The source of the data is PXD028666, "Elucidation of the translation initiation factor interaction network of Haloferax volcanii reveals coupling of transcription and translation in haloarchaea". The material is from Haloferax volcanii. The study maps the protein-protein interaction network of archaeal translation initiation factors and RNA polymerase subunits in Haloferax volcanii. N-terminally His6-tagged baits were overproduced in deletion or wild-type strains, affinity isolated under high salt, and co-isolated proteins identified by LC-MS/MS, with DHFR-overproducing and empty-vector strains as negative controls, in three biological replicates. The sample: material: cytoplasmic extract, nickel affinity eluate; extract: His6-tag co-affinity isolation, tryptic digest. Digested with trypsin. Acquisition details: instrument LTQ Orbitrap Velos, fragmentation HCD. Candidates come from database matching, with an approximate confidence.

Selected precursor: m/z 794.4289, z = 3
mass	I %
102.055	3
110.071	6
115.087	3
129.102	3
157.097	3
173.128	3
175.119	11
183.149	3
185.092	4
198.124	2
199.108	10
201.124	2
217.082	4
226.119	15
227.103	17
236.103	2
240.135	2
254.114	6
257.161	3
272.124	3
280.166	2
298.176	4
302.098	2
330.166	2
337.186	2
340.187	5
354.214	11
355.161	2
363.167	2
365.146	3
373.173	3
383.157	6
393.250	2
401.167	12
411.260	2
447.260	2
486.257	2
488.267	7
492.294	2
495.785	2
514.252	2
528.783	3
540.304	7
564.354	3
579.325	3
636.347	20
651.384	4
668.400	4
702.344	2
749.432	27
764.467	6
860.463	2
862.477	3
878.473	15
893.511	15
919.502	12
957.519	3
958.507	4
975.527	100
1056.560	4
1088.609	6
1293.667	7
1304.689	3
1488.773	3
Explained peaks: y1+ (175.119) | y4+ (492.294) | y5+ (579.325) | y6+ (636.347) | y7+ (749.432) | y8+ (878.473) | y9+ (975.527) | y9++ (488.267) | y10+ (1088.609) | y12+ (1304.689) | y14+ (1488.773) | b2+ (226.119) | b3+ (354.214) | b5+ (564.354) | b6+ (651.384) | b7+ (764.467) | b8+ (893.511) | b8++ (447.260) | b9++ (495.785) | b12+ (1293.667) | y2-NH3+ (257.161) | y8-H2O+ (860.463) | y9-H2O+ (957.519) | y9-NH3+ (958.507) | b3-NH3+ (337.186) | a2+ (198.124) | internal PS-CO (157.097) | internal LS-CO (173.128) | internal PS (185.092) | internal EP-CO (199.108) | internal LS (201.124) | internal SE (217.082) | internal EP (227.103) | internal PSS-H2O (254.114) | internal PSS (272.124) | internal PLS-H2O (280.166) | internal PLS (298.176) | internal SIE (330.166) | internal IEP (340.187) | internal GSFA (363.167) | internal EPSS (401.167) | internal PLSI (411.260) | internal PSSEI (514.252) | internal PLSIE (540.304) | imm. E (102.055)
Potential peptides: {"PQKPLSIEPSSEIPELGSFAVR": "99%"}
Elemental formula: C107H173N27O34
Calculated mass: 2380.2638 Da
Share of listed intensity explained: 85%
Bond coverage: 16 of 21
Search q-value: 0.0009